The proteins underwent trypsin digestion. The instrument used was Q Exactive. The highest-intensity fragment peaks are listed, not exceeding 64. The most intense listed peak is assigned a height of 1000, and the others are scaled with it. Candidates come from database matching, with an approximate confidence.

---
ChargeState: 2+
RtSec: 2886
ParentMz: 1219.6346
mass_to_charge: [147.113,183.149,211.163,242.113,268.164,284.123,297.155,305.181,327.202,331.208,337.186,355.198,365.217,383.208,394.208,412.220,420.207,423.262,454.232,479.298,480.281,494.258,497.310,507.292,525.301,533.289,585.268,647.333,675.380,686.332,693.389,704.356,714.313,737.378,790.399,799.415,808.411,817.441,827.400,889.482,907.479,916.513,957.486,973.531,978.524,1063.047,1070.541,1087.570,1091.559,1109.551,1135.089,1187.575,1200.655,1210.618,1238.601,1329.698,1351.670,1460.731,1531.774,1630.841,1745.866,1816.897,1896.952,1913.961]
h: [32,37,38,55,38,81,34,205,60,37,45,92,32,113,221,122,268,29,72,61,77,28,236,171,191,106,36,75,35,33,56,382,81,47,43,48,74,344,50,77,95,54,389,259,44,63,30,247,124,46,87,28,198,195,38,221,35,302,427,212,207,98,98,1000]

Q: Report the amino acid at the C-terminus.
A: The residue is lysine (K).

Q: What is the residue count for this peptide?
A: Residue count: 25.

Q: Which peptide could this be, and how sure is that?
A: GLSGPLPADVAMELNGVLGNLN(+0.98)GTK
P(correct): 0.99

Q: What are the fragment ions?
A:
147.113: y1
305.181: y3
420.207: y4
533.289: y5
647.333: y6
704.356: y7
817.441: y8
916.513: y9
973.531: y10
1087.570: y11
1200.655: y12
1329.698: y13
1460.731: y14
1531.774: y15
1630.841: y16
1745.866: y17
1816.897: y18
1913.961: y19
957.486: y19++
412.220: b5
525.301: b6
693.389: b8
808.411: b9
907.479: b10
978.524: b11
1109.551: b12
1238.601: b13
1351.670: b14
1070.541: y11-NH3
1896.952: y19-NH3
297.155: b4-H2O
394.208: b5-H2O
507.292: b6-H2O
675.380: b8-H2O
790.399: b9-H2O
889.482: b10-H2O
1091.559: b12-H2O
497.310: a6
1210.618: precursor-H2O++
242.113: int(SGP)
268.164: int(GPL)
284.123: int(PAD)
327.202: int(GVLG)
355.198: int(LSGP)
365.217: int(GPLP)
494.258: int(PLPAD)
585.268: int(PADVAM)

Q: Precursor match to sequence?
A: A theoretical m/z of 1219.6334 puts the error at +1.0 ppm.

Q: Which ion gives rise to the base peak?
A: At m/z 1913.961: y19, corresponding to the last 19 residues (PADVAMELNGVLGNLNGTK), charge 1+.